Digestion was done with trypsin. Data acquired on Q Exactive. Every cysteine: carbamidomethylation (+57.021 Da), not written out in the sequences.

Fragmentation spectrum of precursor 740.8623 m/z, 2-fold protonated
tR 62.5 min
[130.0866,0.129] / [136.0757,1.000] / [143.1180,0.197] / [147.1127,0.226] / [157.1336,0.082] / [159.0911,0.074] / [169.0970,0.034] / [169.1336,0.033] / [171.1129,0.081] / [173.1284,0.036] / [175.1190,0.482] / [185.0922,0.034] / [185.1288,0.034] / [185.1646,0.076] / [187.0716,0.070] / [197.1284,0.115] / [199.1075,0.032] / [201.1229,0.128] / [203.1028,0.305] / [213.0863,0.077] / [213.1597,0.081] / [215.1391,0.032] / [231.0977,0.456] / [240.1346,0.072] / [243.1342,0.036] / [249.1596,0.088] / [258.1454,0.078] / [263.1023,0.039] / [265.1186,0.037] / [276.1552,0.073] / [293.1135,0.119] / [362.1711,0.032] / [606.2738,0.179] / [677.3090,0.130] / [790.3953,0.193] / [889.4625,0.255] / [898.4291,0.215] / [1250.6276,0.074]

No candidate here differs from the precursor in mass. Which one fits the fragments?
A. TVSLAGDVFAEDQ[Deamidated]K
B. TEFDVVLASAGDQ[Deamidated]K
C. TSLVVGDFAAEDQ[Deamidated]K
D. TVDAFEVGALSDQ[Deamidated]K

B: TEFDVVLASAGDQ[Deamidated]K. b and y ion matches: 3 for A, 8 for B, 2 for C and 3 for D.

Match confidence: 0.99
Fragment assignments:
130.0866,y1-NH3+
147.1127,y1+
203.1028,a2+
213.0863,b2-H2O+
231.0977,b2+
258.1454,y2-H2O+
276.1552,y2+
362.1711,internal FDV
606.2738,y6+
677.3090,y7+
790.3953,y8+
889.4625,y9+
1250.6276,y12+